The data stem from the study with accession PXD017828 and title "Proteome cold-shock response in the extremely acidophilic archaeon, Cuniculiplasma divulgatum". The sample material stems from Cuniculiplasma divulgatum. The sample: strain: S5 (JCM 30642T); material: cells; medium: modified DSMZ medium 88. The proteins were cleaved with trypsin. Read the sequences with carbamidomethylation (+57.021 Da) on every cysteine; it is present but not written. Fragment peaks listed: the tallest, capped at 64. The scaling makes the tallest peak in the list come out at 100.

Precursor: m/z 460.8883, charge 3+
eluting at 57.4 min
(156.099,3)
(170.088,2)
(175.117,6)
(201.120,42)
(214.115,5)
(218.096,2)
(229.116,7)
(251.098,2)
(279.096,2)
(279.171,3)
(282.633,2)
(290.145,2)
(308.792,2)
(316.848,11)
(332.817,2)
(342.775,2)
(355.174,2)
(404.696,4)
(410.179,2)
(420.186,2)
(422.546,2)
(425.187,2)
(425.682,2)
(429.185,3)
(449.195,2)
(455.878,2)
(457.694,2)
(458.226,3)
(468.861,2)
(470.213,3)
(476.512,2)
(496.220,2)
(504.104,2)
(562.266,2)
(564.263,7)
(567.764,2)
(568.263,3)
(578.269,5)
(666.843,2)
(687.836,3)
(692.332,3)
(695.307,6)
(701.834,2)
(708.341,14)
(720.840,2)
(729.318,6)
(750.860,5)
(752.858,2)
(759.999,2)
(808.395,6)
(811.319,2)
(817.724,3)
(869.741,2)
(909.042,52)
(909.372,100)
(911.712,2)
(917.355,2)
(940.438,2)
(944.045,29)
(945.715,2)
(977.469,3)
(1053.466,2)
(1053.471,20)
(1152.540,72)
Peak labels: 175.117: y1, 290.145: y2, 564.263: y4, 282.633: y4++, 695.307: y5, 808.395: y6, 404.696: y6++, 470.213: y7++, 1053.471: y8, 1152.540: y9, 422.546: y10+++, 229.116: b2, 410.179: y3-NH3, 567.764: y9-H2O++, 568.263: y9-NH3++, 201.120: a2
Possible peptides:
1. DIVNMLMHHDR (confidence 0.99)
Formula: C57H93N19O17S2 | Theoretical neutral mass: 1379.6438 Da | Error: -0.5 ppm | Matched intensity: 37% | Protein match: Glycogen phosphorylase, muscle form (PYGM, P00489) | Organism: Oryctolagus cuniculus | Neutral mass: 1379.643 Da | Residues the ladder does not order: none